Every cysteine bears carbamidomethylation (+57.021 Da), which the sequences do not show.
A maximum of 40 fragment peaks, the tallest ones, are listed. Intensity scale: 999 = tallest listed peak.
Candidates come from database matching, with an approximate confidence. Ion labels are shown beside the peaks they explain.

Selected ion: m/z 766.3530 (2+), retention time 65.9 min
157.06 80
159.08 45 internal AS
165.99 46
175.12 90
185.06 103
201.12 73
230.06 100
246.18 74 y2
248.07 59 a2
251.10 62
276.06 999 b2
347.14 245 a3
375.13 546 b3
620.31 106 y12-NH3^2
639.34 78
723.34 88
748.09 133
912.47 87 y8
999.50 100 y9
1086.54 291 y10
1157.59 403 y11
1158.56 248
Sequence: CDVASSTSAYTE(me)VK
Confidence in the match: outside chance, 30%

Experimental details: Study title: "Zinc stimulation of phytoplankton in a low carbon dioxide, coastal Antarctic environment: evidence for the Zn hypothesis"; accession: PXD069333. Protein cleavage by trypsin. What were the spectra measured on? Orbitrap Fusion.